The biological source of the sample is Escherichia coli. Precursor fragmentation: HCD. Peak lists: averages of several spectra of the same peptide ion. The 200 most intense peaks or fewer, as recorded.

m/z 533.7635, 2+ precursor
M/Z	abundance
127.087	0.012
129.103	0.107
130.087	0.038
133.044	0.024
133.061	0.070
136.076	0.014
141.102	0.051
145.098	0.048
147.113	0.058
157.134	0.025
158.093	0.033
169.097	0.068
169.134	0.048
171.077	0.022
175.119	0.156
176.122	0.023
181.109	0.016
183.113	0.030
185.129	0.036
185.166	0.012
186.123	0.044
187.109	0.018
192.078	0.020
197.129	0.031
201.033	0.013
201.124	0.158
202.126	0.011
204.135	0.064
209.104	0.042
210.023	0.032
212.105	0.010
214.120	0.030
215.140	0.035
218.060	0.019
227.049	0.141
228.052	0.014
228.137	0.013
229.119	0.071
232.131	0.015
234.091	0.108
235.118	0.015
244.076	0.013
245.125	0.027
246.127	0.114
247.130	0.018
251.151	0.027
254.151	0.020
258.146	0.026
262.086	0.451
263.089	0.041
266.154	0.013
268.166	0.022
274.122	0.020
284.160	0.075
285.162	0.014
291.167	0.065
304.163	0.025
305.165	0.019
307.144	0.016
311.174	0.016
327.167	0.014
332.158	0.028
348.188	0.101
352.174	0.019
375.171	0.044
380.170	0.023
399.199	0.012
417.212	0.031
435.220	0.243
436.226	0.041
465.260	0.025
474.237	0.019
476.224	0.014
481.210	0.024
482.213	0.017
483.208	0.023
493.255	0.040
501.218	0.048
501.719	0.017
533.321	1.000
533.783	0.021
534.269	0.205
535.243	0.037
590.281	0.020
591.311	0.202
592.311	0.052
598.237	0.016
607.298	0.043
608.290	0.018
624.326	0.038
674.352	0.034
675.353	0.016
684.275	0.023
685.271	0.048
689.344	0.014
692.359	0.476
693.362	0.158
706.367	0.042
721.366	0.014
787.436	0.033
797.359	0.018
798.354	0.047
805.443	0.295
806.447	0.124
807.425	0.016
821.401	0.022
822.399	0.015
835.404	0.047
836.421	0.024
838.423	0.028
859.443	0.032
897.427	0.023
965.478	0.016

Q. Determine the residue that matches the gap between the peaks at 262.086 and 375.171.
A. The match is leucine or isoleucine (L/I): gap 113.085, residue mass 113.084.

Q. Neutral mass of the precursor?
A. 1065.512 Da, obtained as 2 × (m/z − 1.00728).

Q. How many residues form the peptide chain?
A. Peptide length = 11 residues.

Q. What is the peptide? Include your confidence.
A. TC[Carbamidomethyl]ITGVSGSGK
Probability correct: 99%
Competing matches: n/a

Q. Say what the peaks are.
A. y_8 (692.36) | b_2 (262.09) | y_9 (805.44) | y_5 (435.22) | y_7 (591.31) | y_8 isotope (693.36) | y_9 isotope (806.45) | internal-C[Carbamidomethyl]I-CO (246.13) | a_2 (234.09) | y_1-H2O (129.10) | y_4 (348.19) | y_3 (291.17) | y_2 (204.14) | y_1 (147.11) | y_7 isotope (592.31) | b_3 (375.17) | y_2-H2O (186.12) | b_2 isotope (263.09) | y_5 isotope (436.23) | y_1-NH3 (130.09) | internal-IT (215.14) | y_8-H2O (674.35) | y_9-H2O (787.44) | internal-IT-H2O (197.13) | y_5-H2O (417.21) | internal-TGV (258.15) | C(cam) immonium (133.04) | internal-C[Carbamidomethyl]I (274.12) | y_10-H2O 2+ (474.24) | internal-C[Carbamidomethyl]I-CO isotope (247.13) | y_2-NH3 (187.11) | y_10 (965.48) | y_8-H2O isotope (675.35) | b_2-H2O (244.08)

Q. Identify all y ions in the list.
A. y1, y2, y3, y4, y5, y7, y8, y9 and y10.

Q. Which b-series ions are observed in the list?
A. b2 and b3.

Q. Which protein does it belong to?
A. UvrABC system protein A (uvrA, P0A698), residues 636 to 646.

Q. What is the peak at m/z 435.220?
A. The peak at m/z 435.220 is assigned to y_5, which represents the last 5 residues (SGSGK), charge 1+.